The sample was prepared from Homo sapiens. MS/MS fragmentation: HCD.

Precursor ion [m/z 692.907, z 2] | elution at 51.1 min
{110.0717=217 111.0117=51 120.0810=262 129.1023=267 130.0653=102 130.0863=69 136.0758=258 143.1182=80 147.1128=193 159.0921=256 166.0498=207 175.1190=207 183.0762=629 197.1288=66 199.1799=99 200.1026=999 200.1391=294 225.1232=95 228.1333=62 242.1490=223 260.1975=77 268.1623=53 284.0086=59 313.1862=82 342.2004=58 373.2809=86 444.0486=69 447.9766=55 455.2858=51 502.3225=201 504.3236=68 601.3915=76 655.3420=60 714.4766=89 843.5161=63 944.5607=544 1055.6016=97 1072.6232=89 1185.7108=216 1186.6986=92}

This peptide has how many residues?
The peptide has 12 residues.

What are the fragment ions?
129.10 -> y1-H2O, 130.09 -> y1-NH3, 147.11 -> y1, 183.08 -> b2-NH3, 200.10 -> b2, 242.15 -> internal QL, 260.20 -> y2, 313.19 -> b3, 342.20 -> internal ELV, 373.28 -> y3, 455.29 -> internal LVEI, 502.32 -> y4, 601.39 -> y5, 714.48 -> y6, 843.52 -> y7, 944.56 -> y8, 1055.60 -> y9-NH3, 1072.62 -> y9, 1185.71 -> y10

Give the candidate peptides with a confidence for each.
AQLQTELVEILK, high, 99%